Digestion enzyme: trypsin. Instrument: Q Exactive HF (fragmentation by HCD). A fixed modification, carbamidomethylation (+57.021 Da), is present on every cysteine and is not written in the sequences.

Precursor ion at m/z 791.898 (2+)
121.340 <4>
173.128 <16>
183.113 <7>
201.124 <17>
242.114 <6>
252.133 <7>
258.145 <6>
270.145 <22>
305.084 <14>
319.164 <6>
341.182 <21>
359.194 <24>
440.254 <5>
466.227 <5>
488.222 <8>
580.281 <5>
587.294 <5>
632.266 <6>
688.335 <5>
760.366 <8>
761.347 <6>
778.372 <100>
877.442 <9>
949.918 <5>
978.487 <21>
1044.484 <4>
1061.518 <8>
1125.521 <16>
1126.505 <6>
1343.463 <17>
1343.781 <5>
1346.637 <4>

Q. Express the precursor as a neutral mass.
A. 1581.781 Da, which is the difference m/z − 1.00728 multiplied by 2.

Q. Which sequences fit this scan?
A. VTSAVM[Oxidation]TVPTNFGDK
How sure: very high

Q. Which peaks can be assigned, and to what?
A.
- a2, 173.128
- b2-H2O, 183.113
- b2, 201.124
- int SAV, 258.145
- b3-H2O, 270.145
- y3, 319.164
- b4-H2O, 341.182
- b4, 359.194
- b5-H2O, 440.254
- y4, 466.227
- y5, 580.281
- b6-H2O, 587.294
- int PTNFGD, 632.266
- b7-H2O, 688.335
- y7-H2O, 760.366
- y7-NH3, 761.347
- y7, 778.372
- y8, 877.442
- y9, 978.487
- y10, 1125.521

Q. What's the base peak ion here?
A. Ion: y7. m/z: 778.372. Corresponds to the last 7 residues (PTNFGDK), charge 1+.